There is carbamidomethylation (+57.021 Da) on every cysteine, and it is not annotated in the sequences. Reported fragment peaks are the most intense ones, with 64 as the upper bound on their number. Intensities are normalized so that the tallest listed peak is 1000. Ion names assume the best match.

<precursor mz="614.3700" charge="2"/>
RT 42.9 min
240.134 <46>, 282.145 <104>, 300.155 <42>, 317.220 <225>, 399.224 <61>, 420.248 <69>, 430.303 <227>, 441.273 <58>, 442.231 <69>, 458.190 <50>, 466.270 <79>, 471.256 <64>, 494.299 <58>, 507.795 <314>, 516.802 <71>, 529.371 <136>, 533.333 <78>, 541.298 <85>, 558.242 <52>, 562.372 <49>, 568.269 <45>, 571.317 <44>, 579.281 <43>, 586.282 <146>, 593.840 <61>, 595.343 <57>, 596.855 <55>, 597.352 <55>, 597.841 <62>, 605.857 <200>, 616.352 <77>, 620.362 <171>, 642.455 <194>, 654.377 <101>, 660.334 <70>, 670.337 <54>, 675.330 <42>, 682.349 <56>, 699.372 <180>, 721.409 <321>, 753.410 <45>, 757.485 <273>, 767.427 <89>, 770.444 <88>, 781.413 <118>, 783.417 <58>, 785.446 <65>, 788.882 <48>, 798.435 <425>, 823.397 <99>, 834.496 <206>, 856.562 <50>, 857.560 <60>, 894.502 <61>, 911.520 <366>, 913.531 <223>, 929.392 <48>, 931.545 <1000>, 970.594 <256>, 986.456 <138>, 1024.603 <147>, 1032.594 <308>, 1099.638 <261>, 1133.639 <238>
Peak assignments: 317.220 y3; 430.303 y4; 529.371 y5; 642.455 y6; 757.485 y7; 970.594 y9; 1099.638 y10; 471.256 b4; 586.282 b5; 699.372 b6; 798.435 b7; 911.520 b8; 1024.603 b9; 240.134 b2-H2O; 568.269 b5-H2O; 781.413 b7-NH3; 894.502 b8-NH3; 770.444 a7; 605.857 parent-NH3(2+); 441.273 internal DLVL; 442.231 internal NVDL; 458.190 internal ENVD
Candidate: KENVDLVLLGK
Match confidence: secure, 99%
Runners-up: -
Modified residues: none; Elemental formula: C55H98N14O17; Monoisotopic mass: 1226.7234 Da; Bonds covered: 8 of 10; Precursor neutral mass: 1226.725 Da; Residues the ladder does not order: N3-V4, G10-K11

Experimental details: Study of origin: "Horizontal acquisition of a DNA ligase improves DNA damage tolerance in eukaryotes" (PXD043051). The biological material was derived from Adineta vaga. Enzymatic digestion was performed using trypsin. Analysis was carried out on timsTOF Pro.